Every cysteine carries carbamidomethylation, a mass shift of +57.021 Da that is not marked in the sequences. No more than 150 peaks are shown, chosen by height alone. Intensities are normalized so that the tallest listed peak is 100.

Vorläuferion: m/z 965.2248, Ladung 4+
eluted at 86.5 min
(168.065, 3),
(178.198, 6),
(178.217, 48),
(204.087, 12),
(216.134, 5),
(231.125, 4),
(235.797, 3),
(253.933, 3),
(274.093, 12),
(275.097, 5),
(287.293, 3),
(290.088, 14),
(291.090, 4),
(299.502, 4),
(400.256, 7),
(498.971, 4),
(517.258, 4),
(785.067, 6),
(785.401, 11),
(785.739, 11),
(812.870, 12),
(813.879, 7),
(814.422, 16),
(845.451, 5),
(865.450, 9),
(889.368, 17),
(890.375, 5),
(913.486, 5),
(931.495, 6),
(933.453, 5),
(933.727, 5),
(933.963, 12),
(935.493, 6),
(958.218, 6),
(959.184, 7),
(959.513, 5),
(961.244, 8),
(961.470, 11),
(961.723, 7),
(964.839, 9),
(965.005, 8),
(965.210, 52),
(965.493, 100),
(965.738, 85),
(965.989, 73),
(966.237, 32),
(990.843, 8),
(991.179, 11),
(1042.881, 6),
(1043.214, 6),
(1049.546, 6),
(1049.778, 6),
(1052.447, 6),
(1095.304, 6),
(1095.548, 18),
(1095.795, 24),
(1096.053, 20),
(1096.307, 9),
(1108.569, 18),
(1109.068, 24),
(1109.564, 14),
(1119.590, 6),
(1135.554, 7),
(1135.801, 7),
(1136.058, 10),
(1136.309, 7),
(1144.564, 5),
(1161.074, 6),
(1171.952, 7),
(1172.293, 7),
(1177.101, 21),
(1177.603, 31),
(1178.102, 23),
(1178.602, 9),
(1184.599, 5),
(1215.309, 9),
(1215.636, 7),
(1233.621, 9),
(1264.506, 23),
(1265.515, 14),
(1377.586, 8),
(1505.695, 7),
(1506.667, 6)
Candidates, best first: {"CSLRPCDYPDIKHGGLYYESMRRPYFPVPVGK": 0.90}
Mods: only the fixed ones; Molecular formula: C174H261N47O47S3; Theoretical neutral mass: 3856.8640 Da; Bonds covered: 9 of 31; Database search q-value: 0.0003
Explained peaks: 400.256: y_4; 517.258: b_4; 785.067: y_20+++; 785.401: y_20+++ 13C; 785.739: y_20+++ 13C2; 812.870: b_13-H2O++; 865.450: y_22+++; 889.368: b_7; 890.375: b_7 13C; 913.486: y_15++; 1052.447: b_8; 1108.569: y_19++; 1109.068: y_19++ 13C; 1109.564: y_19++ 13C2; 1177.101: y_20++; 1177.603: y_20++ 13C; 1178.102: y_20++ 13C2; 1178.602: y_20++ 13C3; 1264.506: b_10; 1265.515: b_10 13C; 1377.586: b_11; 1505.695: b_12

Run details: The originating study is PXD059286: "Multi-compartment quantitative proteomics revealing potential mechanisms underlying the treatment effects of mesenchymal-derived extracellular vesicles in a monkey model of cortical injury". Sample: Macaca mulatta. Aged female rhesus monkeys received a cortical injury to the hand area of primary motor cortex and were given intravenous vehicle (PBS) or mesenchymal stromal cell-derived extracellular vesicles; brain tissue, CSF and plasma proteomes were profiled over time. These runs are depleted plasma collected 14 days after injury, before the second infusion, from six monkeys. Recorded for this sample: material: depleted plasma; health: cortical injury of primary motor cortex; time: 14 days after injury (before second infusion). Digestion: trypsin. Data were collected with HCD fragmentation on Orbitrap Fusion Lumos.